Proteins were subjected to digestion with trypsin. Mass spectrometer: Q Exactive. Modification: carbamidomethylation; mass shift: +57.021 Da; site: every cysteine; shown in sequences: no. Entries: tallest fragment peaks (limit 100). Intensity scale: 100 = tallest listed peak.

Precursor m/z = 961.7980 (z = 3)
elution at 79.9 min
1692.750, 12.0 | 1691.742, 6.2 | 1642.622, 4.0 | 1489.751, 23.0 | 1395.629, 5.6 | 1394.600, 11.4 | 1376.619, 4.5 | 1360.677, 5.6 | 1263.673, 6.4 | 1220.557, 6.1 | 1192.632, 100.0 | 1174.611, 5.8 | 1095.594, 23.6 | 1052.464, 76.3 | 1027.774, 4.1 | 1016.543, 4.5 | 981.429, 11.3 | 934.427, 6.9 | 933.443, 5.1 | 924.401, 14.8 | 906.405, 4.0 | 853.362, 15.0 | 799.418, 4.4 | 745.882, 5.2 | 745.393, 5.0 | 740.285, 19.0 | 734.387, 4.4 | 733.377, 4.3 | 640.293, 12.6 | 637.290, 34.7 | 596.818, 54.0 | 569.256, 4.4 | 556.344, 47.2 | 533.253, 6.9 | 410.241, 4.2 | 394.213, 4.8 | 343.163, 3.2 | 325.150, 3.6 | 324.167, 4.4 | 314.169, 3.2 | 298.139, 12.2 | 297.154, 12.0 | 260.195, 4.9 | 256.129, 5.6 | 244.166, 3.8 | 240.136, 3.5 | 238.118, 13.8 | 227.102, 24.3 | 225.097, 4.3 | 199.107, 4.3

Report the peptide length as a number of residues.
29 residues.

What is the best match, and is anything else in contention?
1. SHVEDGDIAGAPASSPEAPPAQQDPAQLK [almost certain]

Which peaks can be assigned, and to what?
260.195 → y2
556.344 → y5
799.418 → y7
1095.594 → y10
1192.632 → y11
596.818 → y11(2+)
1263.673 → y12
1489.751 → y14
745.393 → y14(2+)
225.097 → b2
324.167 → b3
740.285 → b7
853.362 → b8
924.401 → b9
981.429 → b10
1052.464 → b11
1220.557 → b13
1394.600 → b15
1691.742 → b18
1174.611 → y11-H2O
906.405 → b9-H2O
1376.619 → b15-H2O
934.427 → b20-H2O(2+)
199.107 → internal-PE-CO
227.102 → internal-PE
238.118 → internal-PAS-H2O
240.136 → internal-APA
256.129 → internal-PAS
297.154 → internal-PAQ
298.139 → internal-PEA
343.163 → internal-PASS
410.241 → internal-PAQL
569.256 → internal-PASSPE
637.290 → internal-PPAQQD
1692.750 → b18 13C

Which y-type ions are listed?
y2, y5, y7, y10, y11, y12 and y14.

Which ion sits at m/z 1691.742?
The peak at m/z 1691.742 is assigned to b18, which represents the first 18 residues (SHVEDGDIAGAPASSPEA), charge 1+.

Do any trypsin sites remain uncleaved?
No, none.